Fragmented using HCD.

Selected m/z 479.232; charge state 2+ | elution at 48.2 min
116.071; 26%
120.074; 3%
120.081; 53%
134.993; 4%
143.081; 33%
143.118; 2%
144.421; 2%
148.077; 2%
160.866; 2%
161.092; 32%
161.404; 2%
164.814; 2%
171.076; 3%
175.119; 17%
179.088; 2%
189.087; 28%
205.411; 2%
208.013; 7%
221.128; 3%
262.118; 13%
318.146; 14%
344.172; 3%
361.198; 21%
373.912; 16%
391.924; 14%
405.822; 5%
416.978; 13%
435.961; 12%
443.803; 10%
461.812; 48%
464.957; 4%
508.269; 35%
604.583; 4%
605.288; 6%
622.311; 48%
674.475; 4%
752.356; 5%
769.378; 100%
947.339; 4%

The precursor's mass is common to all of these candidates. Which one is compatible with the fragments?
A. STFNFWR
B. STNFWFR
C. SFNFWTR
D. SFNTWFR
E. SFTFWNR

Candidate A. b and y ion matches: 6 for A, 4 for B, 1 for C, 2 for D and 2 for E.

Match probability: 0.99
Identified fragments: F immonium 120.081, a2 161.092, b2-H2O 171.076, y1 175.119, b2 189.087, int. FN 262.118, b3-H2O 318.146, y2-NH3 344.172, y2 361.198, y3 508.269, y4-NH3 605.288, y4 622.311, y5-NH3 752.356, y5 769.378